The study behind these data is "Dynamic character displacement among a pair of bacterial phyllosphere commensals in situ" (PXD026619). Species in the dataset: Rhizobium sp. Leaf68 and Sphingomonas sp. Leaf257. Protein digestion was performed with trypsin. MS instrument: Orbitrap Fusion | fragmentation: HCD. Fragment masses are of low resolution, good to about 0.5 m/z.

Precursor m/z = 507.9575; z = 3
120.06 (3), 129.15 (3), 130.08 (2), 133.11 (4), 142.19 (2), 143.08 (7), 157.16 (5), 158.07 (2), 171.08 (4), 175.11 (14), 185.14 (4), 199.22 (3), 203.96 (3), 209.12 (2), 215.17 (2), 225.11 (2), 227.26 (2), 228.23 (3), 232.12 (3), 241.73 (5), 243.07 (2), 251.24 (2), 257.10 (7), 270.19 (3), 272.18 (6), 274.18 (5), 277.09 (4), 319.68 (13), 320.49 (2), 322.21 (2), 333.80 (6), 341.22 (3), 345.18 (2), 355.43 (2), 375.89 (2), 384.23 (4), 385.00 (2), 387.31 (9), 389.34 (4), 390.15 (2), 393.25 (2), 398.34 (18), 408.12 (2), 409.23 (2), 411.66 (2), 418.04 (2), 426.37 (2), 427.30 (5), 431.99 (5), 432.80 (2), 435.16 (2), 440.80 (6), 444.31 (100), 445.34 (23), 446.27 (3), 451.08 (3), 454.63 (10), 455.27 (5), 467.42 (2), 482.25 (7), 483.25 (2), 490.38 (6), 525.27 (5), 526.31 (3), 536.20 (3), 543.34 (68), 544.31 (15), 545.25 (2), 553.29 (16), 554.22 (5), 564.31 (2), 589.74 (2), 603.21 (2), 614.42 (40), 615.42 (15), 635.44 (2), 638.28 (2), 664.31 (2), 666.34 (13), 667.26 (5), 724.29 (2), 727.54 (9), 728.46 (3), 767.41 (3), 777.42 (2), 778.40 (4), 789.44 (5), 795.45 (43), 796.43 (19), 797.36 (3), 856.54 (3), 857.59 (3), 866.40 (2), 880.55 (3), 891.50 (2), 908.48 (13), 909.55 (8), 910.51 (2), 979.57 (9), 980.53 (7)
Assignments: y1 (175.11); y2 (274.18); y3 (387.31); y4 (444.31); y5 (543.34); y6 (614.42); y7 (727.54); y8 (856.54); b2 (232.12); b4 (482.25); b5 (553.29); b6 (666.34); b7 (795.45); b7^2+ (398.34); b8 (908.48); b9 (979.57); b9^2+ (490.38); y1-18 (157.16); y4-17 (427.30); b7-18 (777.42); a1 (133.11); b8^2+ or y13^3+ (454.63); y4 isotope (445.34); b4 isotope (483.25); y5 isotope (544.31); b5 isotope (554.22); y6 isotope (615.42); b6 isotope (667.26); y7 isotope (728.46); b7 isotope (796.43); b8 isotope (909.55); b9 isotope (980.53)
Match: C[Carbamidomethyl]ALHALELAVGLVR
Match confidence: near certain, 99%
Molecular formula: C67H116N20O18S | Monoisotopic mass: 1520.8497 Da | Precursor mass error: +0.6 ppm | Share of listed intensity explained: 71% | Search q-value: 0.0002 | Protein match: 4-hydroxythreonine-4-phosphate dehydrogenase (pdxA, A0ABU5LL29) | Location: 92-105 | Order taken from the database: C1-A2, L3-H4